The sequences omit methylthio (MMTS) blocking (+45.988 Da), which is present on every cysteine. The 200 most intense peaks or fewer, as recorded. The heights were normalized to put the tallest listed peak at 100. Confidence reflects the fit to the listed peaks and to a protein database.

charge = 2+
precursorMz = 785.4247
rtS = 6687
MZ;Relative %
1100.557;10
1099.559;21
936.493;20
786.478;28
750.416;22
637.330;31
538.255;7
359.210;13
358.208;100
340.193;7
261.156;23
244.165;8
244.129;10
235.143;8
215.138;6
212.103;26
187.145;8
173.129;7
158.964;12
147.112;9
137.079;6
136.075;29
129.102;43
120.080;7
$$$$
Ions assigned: y1+ at 147.112, y2+ at 261.156, y3+ at 358.208, b6+ at 637.330, b7+ at 750.416, b8+ at 936.493, b9+ at 1099.559, y1-H2O+ at 129.102, y2-NH3+ at 244.129, a2+ at 173.129, a3+ at 244.165, int PN at 212.103, imm Y at 136.075, imm Y 13C at 137.079, y3+ 13C at 359.210, b9+ 13C at 1100.557
Match: VTAEHVLWYIPNK
Conf.: very high
Modifications: none
Precursor error: -0.2 ppm
Explained intensity: 82%
Bonds covered: 7 of 12
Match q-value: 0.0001
Order not fixed by the main ion series: V1-V6

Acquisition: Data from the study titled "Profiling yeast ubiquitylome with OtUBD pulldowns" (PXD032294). The sample analysed here came from Saccharomyces cerevisiae. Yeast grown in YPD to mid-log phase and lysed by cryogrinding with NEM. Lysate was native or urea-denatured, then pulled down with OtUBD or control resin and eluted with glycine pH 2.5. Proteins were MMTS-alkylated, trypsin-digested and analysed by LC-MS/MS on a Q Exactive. Protein digestion was performed with trypsin. The peptides were measured on Q Exactive.